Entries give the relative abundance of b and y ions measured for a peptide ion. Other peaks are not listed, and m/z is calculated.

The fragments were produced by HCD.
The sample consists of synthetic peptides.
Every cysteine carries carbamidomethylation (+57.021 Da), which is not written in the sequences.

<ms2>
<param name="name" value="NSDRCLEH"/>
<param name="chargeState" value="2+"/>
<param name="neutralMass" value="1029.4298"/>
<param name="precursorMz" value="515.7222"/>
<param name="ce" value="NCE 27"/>
<mz>156.077 202.082 285.119 357.671 373.666 398.203 415.185 438.187 458.701 473.210 633.241 714.335 746.325 829.362 875.368 916.394</mz>
<rel_int>91 3 8 7 1 1 2 1 9 3 3 3 18 5 100 1</rel_int>
<label>"y1" "b2" "y2" "y5^2+" "b6^2+" "y3" "y6^2+" "b7^2+" "y7^2+" "b4" "b5" "y5" "b6" "y6" "b7" "y7"</label>
</ms2>

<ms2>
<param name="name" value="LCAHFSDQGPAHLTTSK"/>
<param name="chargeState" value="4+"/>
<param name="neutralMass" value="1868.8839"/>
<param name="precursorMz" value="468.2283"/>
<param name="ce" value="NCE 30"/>
<mz>147.113 234.145 241.613 274.122 304.503 315.147 335.193 343.695 345.159 358.663 379.214 416.176 427.740 436.240 441.196 456.251 480.206 482.218 508.716 509.251 512.573 520.280 532.930 549.324 557.243 577.794 586.274 621.310 629.286 661.291 686.383 694.844 716.318 757.420 763.373 768.357 831.345 854.473 911.495 1016.425 1039.553 1241.612</mz>
<rel_int>20 18 4 8 1 1 11 22 1 1 3 4 21 28 1 31 1 16 2 37 1 11 26 30 3 12 100 27 3 8 24 30 1 12 14 1 6 16 16 4 1 1</rel_int>
<label>"y1" "y2" "b4^2+" "b2" "y9^3+" "b5^2+" "y3" "y6^2+" "b3" "b6^2+" "y7^2+" "b7^2+" "y8^2+" "y4" "b12^3+" "y9^2+" "b8^2+" "b4" "b9^2+" "y14^3+" "b14^3+" "y10^2+" "y15^3+" "y5" "b10^2+" "y11^2+" "y16^3+" "y12^2+" "b5" "b12^2+" "y6" "y13^2+" "b6" "y7" "y14^2+" "b14^2+" "b7" "y8" "y9" "b9" "y10" "y12"</label>
</ms2>

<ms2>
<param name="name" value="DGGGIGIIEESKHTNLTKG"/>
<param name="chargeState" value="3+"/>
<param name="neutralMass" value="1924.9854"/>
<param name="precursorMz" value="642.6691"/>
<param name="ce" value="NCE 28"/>
<mz>173.056 204.134 230.077 287.099 305.182 385.711 400.183 457.204 493.275 532.309 557.796 570.288 622.318 678.859 735.402 763.912 770.416 812.415 820.454 848.965 877.476 985.543 1114.585</mz>
<rel_int>7 6 6 31 5 2 8 3 3 2 3 2 6 25 10 100 5 2 11 13 11 2 2</rel_int>
<label>"b2" "y2" "b3" "b4" "y3" "y7^2+" "b5" "b6" "y9^2+" "y5" "y10^2+" "b7" "y11^2+" "y12^2+" "y13^2+" "y14^2+" "y7" "b9" "y15^2+" "y16^2+" "y17^2+" "y9" "y10"</label>
</ms2>

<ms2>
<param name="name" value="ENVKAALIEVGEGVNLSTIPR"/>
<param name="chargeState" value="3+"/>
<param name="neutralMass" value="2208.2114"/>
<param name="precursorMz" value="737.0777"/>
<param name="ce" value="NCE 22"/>
<mz>244.093 272.172 343.161 385.256 484.774 486.303 534.308 543.301 562.819 571.812 573.336 613.330 621.346 655.851 686.420 705.385 726.414 762.407 800.462 818.949 839.499 862.465 899.531 956.552 968.541 969.531 1067.609 1085.595 1142.616 1253.674</mz>
<rel_int>7 100 9 23 28 21 19 8 22 15 52 16 23 36 19 16 12 16 59 33 13 13 15 30 31 22 15 9 24 13</rel_int>
<label>"b2" "y2" "b3" "y3" "b9^2+" "y4" "b10^2+" "y10^2+" "b11^2+" "y11^2+" "y5" "b6" "y12^2+" "b13^2+" "y6" "b14^2+" "b7" "b15^2+" "y7" "b16^2+" "b8" "b17^2+" "y8" "y9" "b9" "b19^2+" "b10" "y10" "y11" "b12"</label>
</ms2>

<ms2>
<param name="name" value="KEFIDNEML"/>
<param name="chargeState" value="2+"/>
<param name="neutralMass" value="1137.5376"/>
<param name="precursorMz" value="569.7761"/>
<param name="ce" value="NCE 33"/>
<mz>132.102 258.145 263.142 405.213 438.709 518.297 633.324 747.367 876.410 1007.450</mz>
<rel_int>57 9 29 12 3 19 27 29 100 18</rel_int>
<label>"y1" "b2" "y2" "b3" "b7^2+" "b4" "b5" "b6" "b7" "b8"</label>
</ms2>

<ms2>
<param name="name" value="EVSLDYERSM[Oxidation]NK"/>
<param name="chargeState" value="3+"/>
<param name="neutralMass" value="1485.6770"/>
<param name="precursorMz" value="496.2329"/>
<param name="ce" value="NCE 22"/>
<mz>147.113 229.118 261.156 316.150 326.166 390.687 472.219 495.223 529.732 586.274 629.790 651.324 679.324 780.367</mz>
<rel_int>1 4 1 3 1 3 17 1 89 27 100 1 2 1</rel_int>
<label>"y1" "b2" "y2" "b3" "y5^2+" "y6^2+" "y7^2+" "y4" "y8^2+" "y9^2+" "y10^2+" "y5" "y11^2+" "y6"</label>
</ms2>

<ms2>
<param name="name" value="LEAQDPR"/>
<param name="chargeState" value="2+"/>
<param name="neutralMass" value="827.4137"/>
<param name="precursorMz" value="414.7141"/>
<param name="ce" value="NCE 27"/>
<mz>175.119 243.134 258.132 272.172 293.651 314.171 358.172 387.199 442.230 515.257 557.257 586.294 715.337</mz>
<rel_int>3 27 1 100 1 4 1 2 1 4 4 43 15</rel_int>
<label>"y1" "b2" "y4^2+" "y2" "y5^2+" "b3" "y6^2+" "y3" "b4" "y4" "b5" "y5" "y6"</label>
</ms2>

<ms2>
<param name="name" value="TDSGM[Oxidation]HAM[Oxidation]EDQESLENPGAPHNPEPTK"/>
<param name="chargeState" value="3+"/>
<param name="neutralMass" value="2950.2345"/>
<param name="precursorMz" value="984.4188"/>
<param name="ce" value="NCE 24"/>
<mz>147.113 345.213 460.235 571.309 572.791 629.812 685.352 726.256 750.876 782.798 847.319 904.341 919.463 981.378 992.345 1016.897 1047.522 1144.575 1154.013 1190.974 1258.617 1304.022 1403.072 1693.632 1807.675</mz>
<rel_int>12 43 30 42 93 24 12 18 12 11 26 34 100 15 16 18 18 91 14 17 39 16 17 13 25</rel_int>
<label>"y1" "y3" "y8^2+" "y5" "y11^2+" "y12^2+" "y6" "b13^2+" "y14^2+" "b14^2+" "b15^2+" "b16^2+" "y8" "b18^2+" "b9" "b19^2+" "y10" "y11" "y21^2+" "b22^2+" "y12" "b24^2+" "b26^2+" "b15" "b16"</label>
</ms2>

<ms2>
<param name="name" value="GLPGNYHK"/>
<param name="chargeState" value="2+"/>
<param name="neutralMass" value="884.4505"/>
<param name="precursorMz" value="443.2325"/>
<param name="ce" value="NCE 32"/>
<mz>147.113 171.113 284.172 309.653 358.180 414.722 447.235 561.278 618.299 715.352 739.352</mz>
<rel_int>9 9 11 1 100 1 3 5 30 47 1</rel_int>
<label>"y1" "b2" "y2" "y5^2+" "y6^2+" "y7^2+" "y3" "y4" "y5" "y6" "b7"</label>
</ms2>

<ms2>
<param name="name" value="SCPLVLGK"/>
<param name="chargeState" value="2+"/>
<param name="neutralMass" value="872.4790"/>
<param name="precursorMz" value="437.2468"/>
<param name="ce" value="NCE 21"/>
<mz>147.113 204.134 248.070 313.715 317.218 345.123 393.731 416.287 458.207 529.371 557.275 626.424 670.359 786.454</mz>
<rel_int>1 1 40 8 3 1 4 2 1 2 1 100 1 1</rel_int>
<label>"y1" "y2" "b2" "y6^2+" "y3" "b3" "y7^2+" "y4" "b4" "y5" "b5" "y6" "b6" "y7"</label>
</ms2>

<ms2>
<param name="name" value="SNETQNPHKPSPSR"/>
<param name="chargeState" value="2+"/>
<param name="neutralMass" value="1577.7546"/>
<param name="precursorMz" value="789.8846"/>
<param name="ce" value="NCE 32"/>
<mz>175.119 202.082 331.125 359.204 404.725 432.173 446.236 453.251 510.273 543.289 560.231 574.302 624.826 671.383 674.274 689.347 746.369 808.442 905.495 908.386 1019.538 1036.481 1147.597 1248.644</mz>
<rel_int>7 13 8 9 3 7 4 3 4 100 4 2 11 22 5 8 3 6 51 11 16 29 5 5</rel_int>
<label>"y1" "b2" "b3" "y3" "y7^2+" "b4" "y4" "y8^2+" "y9^2+" "y5" "b5" "y10^2+" "y11^2+" "y6" "b6" "y12^2+" "y13^2+" "y7" "y8" "b8" "y9" "b9" "y10" "y11"</label>
</ms2>

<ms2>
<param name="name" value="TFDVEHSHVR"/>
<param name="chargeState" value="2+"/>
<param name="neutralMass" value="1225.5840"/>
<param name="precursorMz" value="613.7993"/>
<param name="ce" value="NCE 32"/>
<mz>175.119 249.123 274.187 318.172 364.150 382.694 411.246 432.228 463.219 489.741 498.278 563.275 592.261 635.337 729.320 764.380 816.352 863.448 953.411 978.475 1052.480 1125.544</mz>
<rel_int>25 34 12 21 75 9 19 28 8 45 52 36 4 82 7 81 4 36 5 100 3 3</rel_int>
<label>"y1" "b2" "y2" "y5^2+" "b3" "y6^2+" "y3" "y7^2+" "b4" "y8^2+" "y4" "y9^2+" "b5" "y5" "b6" "y6" "b7" "y7" "b8" "y8" "b9" "y9"</label>
</ms2>